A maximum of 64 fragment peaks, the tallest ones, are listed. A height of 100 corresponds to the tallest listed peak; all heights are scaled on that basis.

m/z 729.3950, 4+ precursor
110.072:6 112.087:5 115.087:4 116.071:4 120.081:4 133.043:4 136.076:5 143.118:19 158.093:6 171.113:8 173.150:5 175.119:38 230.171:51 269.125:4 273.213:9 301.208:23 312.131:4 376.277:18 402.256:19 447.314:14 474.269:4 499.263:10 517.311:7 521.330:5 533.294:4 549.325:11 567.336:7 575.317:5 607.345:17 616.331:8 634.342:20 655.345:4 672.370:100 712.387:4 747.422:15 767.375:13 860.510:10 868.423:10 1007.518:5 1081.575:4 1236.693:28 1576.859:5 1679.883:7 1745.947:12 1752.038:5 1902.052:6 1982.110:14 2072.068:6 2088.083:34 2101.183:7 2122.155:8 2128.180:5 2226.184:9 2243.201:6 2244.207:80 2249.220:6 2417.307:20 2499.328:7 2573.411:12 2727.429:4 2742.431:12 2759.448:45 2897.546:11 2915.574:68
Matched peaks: 175.119 -> y1+, 474.269 -> y4+, 575.317 -> y5+, 672.370 -> y6+, 171.113 -> b2+, 499.263 -> b5+, 1236.693 -> b10+, 2128.180 -> b15+, 2243.201 -> b16+, 158.093 -> y1-NH3+, 655.345 -> y6-NH3+, 2727.429 -> y20-NH3+, 2226.184 -> b16-NH3+, 143.118 -> a2+, 112.087 -> immonium R-NH3, 120.081 -> immonium F, 230.171 -> whole tag
Peptide candidates: {"GLGDRPAPK(tmt)DK(tmt)WSNFDPTGLER": "strong"}
Monoisotopic mass: 2913.5503 Da
Error: +0.2 ppm
Intensity explained: 33%
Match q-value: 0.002

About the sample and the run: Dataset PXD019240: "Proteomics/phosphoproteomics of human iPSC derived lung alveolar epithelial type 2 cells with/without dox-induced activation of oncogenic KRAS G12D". The sample was obtained from Homo sapiens. Conditions of this sample: strain: iPSC line with NKX2-1 GFP and SFTPC tdTomato reporters; material: iPSC-derived alveolar epithelial type 2 cells; genotype: doxycycline-inducible KRAS G12D in AAVS1; extract: whole proteome; tmt mix: doxycycline vs vehicle. The enzyme used for digestion was trypsin. Spectra were acquired on Q Exactive HF-X. Charge deconvolution was applied to those fragments whose charge was readable.